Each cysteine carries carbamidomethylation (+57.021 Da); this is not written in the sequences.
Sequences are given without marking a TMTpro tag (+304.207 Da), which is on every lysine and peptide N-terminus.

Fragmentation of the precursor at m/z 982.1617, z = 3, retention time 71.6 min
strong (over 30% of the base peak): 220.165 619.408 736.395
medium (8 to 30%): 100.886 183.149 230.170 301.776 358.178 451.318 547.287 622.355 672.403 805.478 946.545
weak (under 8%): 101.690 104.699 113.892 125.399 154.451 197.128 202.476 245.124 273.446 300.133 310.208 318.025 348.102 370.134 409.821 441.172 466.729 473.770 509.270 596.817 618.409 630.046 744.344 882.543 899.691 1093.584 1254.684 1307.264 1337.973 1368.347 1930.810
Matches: {"M[+15.9949]GINPIM[+15.9949]MSAGELESGNAGEPAK": "90%"}
PTMs: oxidation on M1 and oxidation on M7; Chemical formula: C111[13C]14H208N28[15N]4O42S3; Monoisotopic mass: 2943.4637 Da; Mass error: -0.1 ppm; Intensity explained: 54%; Cleavages seen: 8 of 22; Measured neutral mass: 2943.463 Da; Order not fixed by the main ion series: M1-G2, P5-I6, M8-A18, G19-E20, P21-A22
Fragment ions: int. GNAG 300.133, y3++ 310.208, int. PIM[+15.9949] 358.178, y1 451.318, b2 509.270, y3 619.408, b3 622.355, b4-CH4SO 672.403, b4 736.395, y5 805.478, b6 946.545, b7 1093.584

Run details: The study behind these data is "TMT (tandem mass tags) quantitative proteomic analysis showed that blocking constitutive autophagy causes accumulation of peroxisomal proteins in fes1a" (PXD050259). Species of origin: Arabidopsis thaliana. Sample details: material: seedlings; medium: MS solid medium. Digestion: trypsin. The spectra come from Q Exactive HF, and fragmentation was by HCD.